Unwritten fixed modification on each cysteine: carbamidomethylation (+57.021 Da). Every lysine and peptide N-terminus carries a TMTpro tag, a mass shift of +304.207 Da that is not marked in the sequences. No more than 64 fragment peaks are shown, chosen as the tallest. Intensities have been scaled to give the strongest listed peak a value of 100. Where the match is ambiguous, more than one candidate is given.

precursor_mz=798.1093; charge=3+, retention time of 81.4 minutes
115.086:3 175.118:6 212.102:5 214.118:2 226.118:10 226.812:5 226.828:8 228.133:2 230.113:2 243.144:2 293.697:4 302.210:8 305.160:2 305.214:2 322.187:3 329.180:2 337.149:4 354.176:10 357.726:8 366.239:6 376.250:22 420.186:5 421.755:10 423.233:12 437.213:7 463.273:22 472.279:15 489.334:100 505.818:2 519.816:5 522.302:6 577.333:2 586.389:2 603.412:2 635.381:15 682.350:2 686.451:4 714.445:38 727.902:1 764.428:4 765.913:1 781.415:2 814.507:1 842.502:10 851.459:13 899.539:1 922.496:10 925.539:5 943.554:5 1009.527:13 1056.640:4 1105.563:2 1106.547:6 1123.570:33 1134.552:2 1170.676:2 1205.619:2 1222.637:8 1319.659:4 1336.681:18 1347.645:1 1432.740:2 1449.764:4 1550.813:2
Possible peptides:
  ALPQQTLNVNSASELVTFR [99%]
Modifications: only the fixed ones
Formula: C99[13C]7H175N27[15N]2O33
Theoretical neutral mass: 2391.3083 Da
Mass error: -0.9 ppm
Protein match: 1,4-dihydroxy-2-naphthoate octaprenyltransferase (menA, Q6MQB8)
Protein positions: 28-46
Species: Bdellovibrio bacteriovorus
Measured neutral mass: 2391.306 Da
Assignments:
175.12: y1
322.19: y2
423.23: y3
522.30: y4
635.38: y5
764.43: y6
851.46: y7
922.50: y8
1009.53: y9
1123.57: y10
1222.64: y11
1336.68: y12
1449.76: y13
1550.81: y14
376.25: b1
489.33: b2
586.39: b3
714.45: b4
842.50: b5
943.55: b6
1056.64: b7
1170.68: b8
305.16: y2-NH3
1105.56: y10-H2O
1106.55: y10-NH3
1205.62: y11-NH3
1319.66: y12-NH3
1432.74: y13-NH3
925.54: b6-H2O
686.45: a4
814.51: a5
212.10: int. QT-H2O
214.12: int. NV
226.12: int. PQ
228.13: int. LN
230.11: int. QT
329.18: int. TLN
354.18: int. PQQ
682.35: int. PQQTLN
305.21: cleaved tag

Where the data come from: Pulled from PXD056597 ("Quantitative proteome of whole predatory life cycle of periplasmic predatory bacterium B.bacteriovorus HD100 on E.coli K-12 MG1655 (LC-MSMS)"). Source organism: Bdellovibrio bacteriovorus HD100. The sample: strain: HD100 and K-12 MG1655; material: cell pellet; genotype: wild type; medium: Ca/HEPES buffer. Proteins were cut into peptides with trypsin. Analysis was carried out on Orbitrap Fusion Lumos.